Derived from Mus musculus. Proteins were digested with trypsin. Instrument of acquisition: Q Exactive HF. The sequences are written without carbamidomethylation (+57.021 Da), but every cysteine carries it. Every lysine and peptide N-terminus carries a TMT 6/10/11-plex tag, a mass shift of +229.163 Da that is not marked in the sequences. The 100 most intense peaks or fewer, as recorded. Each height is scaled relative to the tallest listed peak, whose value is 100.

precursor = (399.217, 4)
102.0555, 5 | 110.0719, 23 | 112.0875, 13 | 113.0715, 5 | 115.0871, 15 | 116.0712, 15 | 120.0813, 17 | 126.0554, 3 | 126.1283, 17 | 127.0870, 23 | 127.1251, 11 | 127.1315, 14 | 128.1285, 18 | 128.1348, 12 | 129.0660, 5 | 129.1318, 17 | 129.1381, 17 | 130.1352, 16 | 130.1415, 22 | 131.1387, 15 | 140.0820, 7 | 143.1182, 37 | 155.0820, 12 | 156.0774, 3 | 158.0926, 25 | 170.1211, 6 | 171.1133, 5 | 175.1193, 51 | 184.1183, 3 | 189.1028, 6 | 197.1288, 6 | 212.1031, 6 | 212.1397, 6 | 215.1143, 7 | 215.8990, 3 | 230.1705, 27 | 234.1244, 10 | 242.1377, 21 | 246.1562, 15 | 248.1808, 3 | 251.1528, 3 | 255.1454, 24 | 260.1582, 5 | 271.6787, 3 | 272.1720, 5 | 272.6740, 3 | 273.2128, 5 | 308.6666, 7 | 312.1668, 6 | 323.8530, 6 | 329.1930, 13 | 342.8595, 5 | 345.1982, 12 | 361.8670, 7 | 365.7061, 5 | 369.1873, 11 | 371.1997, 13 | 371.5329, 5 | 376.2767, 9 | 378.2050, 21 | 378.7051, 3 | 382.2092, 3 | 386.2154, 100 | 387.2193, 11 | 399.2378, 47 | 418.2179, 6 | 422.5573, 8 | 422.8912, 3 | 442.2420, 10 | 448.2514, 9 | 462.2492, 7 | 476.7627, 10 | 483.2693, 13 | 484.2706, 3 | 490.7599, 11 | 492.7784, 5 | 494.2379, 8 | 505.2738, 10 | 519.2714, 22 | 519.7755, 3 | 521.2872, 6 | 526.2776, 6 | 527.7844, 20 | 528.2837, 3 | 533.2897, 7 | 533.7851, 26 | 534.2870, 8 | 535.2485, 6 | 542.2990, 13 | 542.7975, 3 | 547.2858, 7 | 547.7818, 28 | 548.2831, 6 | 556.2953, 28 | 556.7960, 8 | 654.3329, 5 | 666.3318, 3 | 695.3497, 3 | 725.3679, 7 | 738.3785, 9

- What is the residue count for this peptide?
  Length: 14 residues.

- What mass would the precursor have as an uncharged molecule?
  1592.839 Da, where the mass equals 4 times (m/z − 1.00728).

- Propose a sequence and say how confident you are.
  DRDRPAGGGPGGPR [0.99]

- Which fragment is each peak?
  175.1193 -> y1, 272.1720 -> y2, 329.1930 -> y3, 386.2154 -> y4, 483.2693 -> y5, 242.1377 -> y5²⁺, 654.3329 -> y8, 725.3679 -> y9, 345.1982 -> b1, 251.1528 -> b2²⁺, 308.6666 -> b3²⁺, 527.7844 -> b8²⁺, 556.2953 -> b9²⁺, 371.1997 -> b9³⁺, 422.5573 -> b11³⁺, 158.0926 -> y1-NH3, 255.1454 -> y2-NH3, 312.1668 -> y3-NH3, 369.1873 -> y4-NH3, 378.2050 -> b4-NH3²⁺, 462.2492 -> b6-NH3²⁺, 490.7599 -> b7-NH3²⁺, 519.2714 -> b8-NH3²⁺, 547.7818 -> b9-NH3²⁺, 127.0870 -> internal GP-CO, 129.0660 -> internal AG, 155.0820 -> internal GP, 212.1031 -> internal GGP, 112.0875 -> imm R-NH3, 230.1705 -> tag ion, 126.1283 -> tag reporter, 127.1251 -> tag reporter, 127.1315 -> tag reporter, 128.1285 -> tag reporter, 128.1348 -> tag reporter, 129.1318 -> tag reporter, 129.1381 -> tag reporter, 130.1352 -> tag reporter, 130.1415 -> tag reporter, 131.1387 -> tag reporter, 371.5329 -> b9³⁺ 13C, 378.7051 -> b4-NH3²⁺ 13C, 387.2193 -> y4 13C, 422.8912 -> b11³⁺ 13C, 484.2706 -> y5 13C, 519.7755 -> b8-NH3²⁺ 13C, 528.2837 -> b8²⁺ 13C, 548.2831 -> b9-NH3²⁺ 13C, 556.7960 -> b9²⁺ 13C

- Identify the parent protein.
  E3 ubiquitin-protein ligase ZNRF2 (Znrf2, Q71FD5), residues 123 to 136.

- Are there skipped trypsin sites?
  Total missed: 1 (after R2).

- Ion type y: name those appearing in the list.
  y1, y2, y3, y4, y5, y8 and y9.